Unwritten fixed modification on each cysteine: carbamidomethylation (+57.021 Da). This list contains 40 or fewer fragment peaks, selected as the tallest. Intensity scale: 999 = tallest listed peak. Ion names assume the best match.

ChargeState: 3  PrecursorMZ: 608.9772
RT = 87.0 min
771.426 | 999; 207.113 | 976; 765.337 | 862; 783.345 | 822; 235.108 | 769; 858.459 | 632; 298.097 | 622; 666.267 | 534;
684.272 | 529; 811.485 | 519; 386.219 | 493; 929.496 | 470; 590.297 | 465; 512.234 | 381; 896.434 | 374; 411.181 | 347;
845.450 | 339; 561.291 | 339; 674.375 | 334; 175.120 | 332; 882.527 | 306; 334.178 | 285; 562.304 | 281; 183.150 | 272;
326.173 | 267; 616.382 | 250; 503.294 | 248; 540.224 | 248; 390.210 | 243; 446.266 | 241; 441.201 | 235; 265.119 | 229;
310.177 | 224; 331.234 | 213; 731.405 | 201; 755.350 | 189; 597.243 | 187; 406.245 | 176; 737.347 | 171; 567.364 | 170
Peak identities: 331.234 is y3 | 446.266 is y4 | 561.291 is y5 | 674.375 is y6 | 771.426 is y7 | 386.219 is y7++ | 858.459 is y8 | 929.496 is y9 | 298.097 is b2 | 411.181 is b3 | 540.224 is b4 | 597.243 is b5 | 684.272 is b6 | 783.345 is b7 | 896.434 is b8 | 666.267 is b6-H2O | 765.337 is b7-H2O | 755.350 is a7 | 326.173 is internal PLD | 441.201 is internal PLDD | 512.234 is internal PLDDA
Matches:
#1 CHLEGSVLASPLDDALK - 0.99
Modified residues: only the fixed ones
Chemical formula: C78H129N21O27S
Explained intensity: 59%

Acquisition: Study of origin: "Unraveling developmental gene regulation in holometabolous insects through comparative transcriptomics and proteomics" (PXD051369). Source organism: Bombyx mori. Experimental condition: material: whole animal; time: pupa, day 3 post-pupation; stage: pupa. Protease for the digest: trypsin. Mass spectrometer: Orbitrap Exploris 480. Fragmentation method: HCD.